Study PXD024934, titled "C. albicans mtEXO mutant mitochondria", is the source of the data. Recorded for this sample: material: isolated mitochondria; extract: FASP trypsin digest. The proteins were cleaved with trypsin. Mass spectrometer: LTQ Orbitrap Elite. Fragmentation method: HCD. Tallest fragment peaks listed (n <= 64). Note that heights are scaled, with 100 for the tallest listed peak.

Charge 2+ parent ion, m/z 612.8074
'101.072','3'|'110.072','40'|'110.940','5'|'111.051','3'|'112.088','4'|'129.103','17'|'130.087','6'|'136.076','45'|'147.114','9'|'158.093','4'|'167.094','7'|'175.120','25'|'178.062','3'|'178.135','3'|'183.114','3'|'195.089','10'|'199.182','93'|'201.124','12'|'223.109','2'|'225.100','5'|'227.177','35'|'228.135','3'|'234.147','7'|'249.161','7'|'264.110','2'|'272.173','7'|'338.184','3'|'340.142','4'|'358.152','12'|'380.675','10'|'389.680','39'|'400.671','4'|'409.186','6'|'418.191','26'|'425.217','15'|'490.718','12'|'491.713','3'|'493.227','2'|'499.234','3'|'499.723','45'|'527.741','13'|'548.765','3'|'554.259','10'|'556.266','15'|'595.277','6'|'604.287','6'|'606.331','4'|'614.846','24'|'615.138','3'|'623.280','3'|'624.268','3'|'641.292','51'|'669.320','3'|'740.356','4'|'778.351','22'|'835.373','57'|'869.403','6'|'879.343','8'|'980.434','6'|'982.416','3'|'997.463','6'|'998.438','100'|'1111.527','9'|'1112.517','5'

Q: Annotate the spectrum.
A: {"175.12": "y_1 +R", "338.18": "y_2 +Y", "425.22": "y_3 +S", "554.26": "y_4 +E", "641.29": "y_5 +S", "778.35": "y_6 +H", "389.68": "y_6++", "835.37": "y_7 +G", "418.19": "y_7++", "998.44": "y_8 +Y", "499.72": "y_8++", "1111.53": "y_9 +I", "556.27": "y_9++", "227.18": "b_2 +II", "158.09": "y_1-NH3", "623.28": "y_5-H2O", "624.27": "y_5-NH3", "380.68": "y_6-H2O++", "409.19": "y_7-H2O++", "980.43": "y_8-H2O", "490.72": "y_8-H2O++", "199.18": "a_2", "167.09": "internal GH-CO", "195.09": "internal GH", "225.10": "internal HS", "358.15": "internal YGH", "110.07": "immonium H", "112.09": "immonium R-NH3", "136.08": "immonium Y"}

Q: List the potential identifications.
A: IIYGHSESYR
Chance of being right: 0.99
Alternatives: nothing close